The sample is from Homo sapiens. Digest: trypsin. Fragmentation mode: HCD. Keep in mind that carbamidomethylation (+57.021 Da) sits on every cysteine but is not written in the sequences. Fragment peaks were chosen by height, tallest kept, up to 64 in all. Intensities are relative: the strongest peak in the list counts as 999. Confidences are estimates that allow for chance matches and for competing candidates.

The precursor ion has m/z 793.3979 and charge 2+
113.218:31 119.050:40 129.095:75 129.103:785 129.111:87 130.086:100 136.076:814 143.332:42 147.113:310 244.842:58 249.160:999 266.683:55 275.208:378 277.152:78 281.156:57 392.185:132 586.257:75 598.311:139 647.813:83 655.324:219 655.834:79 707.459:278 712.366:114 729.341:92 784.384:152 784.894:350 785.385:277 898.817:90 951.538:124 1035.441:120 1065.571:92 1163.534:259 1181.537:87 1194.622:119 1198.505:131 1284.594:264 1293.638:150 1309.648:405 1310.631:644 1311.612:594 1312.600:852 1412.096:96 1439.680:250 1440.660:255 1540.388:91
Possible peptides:
- YIDENQ(+0.98)DRYIKK | fairly high, 90%
- YIDEN(+0.98)QDRYIKK | very low, 5%
Positional isomers that this scan does not fully resolve.
Organism: Homo sapiens; Measured neutral mass: 1584.781 Da; Residues the ladder does not order: Y1-I2, Q6-D7
Peaks accounted for (first sequence):
129.10 y_1-H2O
130.09 y_1-NH3
136.08 immonium Y
147.11 y_1
249.16 a_2
275.21 y_2
277.15 b_2
392.19 b_3
655.32 y_10²⁺
707.46 y_5
784.38 prec-H2O²⁺
784.89 prec-NH3²⁺
951.54 y_7
1035.44 b_8
1065.57 y_8
1194.62 y_9
1198.51 b_9
1309.65 y_10
1439.68 b_11